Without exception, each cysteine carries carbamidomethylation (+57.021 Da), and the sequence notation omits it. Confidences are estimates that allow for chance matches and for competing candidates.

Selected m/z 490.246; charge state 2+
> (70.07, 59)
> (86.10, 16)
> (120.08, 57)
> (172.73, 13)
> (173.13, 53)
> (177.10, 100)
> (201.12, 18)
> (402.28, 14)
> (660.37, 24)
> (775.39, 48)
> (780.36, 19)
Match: GFDEEVRK
Posterior probability: 90%
Other candidates: nothing close
PTMs: none | Calculated monoisotopic mass: 978.4771 Da | Matched intensity: 58% | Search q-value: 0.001 | Protein: glutathione-disulfide reductase (CHLRE_09g396252v5, A0A2K3DEK4) | Precursor neutral mass: 978.477 Da | Order not fixed by the main ion series: G1-F2, V6-K8
Interpreted peaks:
177.10 → a2
120.08 → F immonium
775.39 → y6
660.37 → y5
402.28 → y3

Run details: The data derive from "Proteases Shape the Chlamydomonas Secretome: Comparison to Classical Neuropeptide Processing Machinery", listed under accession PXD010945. Sample source (organism): Chlamydomonas reinhardtii. Sample conditions: material: soluble secretome of mating gametes; extract: SDS-PAGE gel slice, tryptic digest. Peptides were generated by digestion with trypsin. The instrument was Orbitrap Fusion.